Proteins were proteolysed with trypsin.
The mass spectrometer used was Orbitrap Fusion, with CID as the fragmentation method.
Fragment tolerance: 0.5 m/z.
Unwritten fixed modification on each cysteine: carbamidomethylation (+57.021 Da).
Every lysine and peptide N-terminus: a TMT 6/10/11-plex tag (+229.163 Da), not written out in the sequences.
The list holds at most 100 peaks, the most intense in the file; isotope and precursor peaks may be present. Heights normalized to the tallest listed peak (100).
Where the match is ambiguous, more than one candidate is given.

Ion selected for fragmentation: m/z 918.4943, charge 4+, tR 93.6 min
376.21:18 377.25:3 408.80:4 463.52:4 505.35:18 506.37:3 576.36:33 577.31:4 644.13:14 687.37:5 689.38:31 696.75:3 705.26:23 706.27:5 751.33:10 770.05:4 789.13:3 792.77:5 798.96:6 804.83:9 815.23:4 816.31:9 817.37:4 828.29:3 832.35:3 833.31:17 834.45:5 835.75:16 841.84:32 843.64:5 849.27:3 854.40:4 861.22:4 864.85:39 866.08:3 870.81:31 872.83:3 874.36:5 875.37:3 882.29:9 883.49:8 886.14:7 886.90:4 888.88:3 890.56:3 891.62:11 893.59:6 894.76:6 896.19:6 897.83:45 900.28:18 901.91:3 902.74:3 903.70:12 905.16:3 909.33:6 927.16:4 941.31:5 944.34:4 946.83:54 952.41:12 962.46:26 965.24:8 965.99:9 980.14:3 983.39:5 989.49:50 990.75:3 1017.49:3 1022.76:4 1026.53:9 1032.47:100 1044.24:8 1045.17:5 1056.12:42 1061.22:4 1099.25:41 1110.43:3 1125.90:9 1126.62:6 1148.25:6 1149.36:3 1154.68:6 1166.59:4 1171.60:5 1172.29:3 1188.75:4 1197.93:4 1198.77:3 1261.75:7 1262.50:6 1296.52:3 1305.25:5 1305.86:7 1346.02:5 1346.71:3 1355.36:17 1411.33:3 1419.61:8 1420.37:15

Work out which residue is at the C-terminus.
Lysine, i.e. K.

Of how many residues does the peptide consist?
Number of residues: 25.

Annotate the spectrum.
b22+++ 1032.47
b20+++ 946.83
b21+++ 989.49
b23+++ 1056.12
b24+++ 1099.25
y3 576.36
b17+++ 841.84
y6 962.46
y4 705.26
y2 505.35
y1 376.21
y5 833.31
b19++ 1355.36
y20+++ 891.62
b14+++ 751.33
b14++ 1125.90
y5-NH3 816.31
b11++ 965.99
b15++ 1154.68
y5 13C 834.45
y4-H2O 687.37
y4 13C 706.27
y5-NH3 13C 817.37
y3 13C 577.31
y1 13C 377.25
y2 13C 506.37

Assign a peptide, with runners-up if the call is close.
DKLPSTEVKEDSAYGSQSVEQEAEK
Match confidence: 0.99

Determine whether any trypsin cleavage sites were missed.
The count is 2, after K2 and K9.

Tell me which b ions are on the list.
b11, b14, b15, b17, b19, b20, b21, b22, b23 and b24.

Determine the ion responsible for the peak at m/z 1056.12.
You are looking at b23+++ at m/z 1056.12, which corresponds to the first 23 residues (DKLPSTEVKEDSAYGSQSVEQEA), charge 3+.

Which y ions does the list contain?
y1, y2, y3, y4, y5, y6 and y20.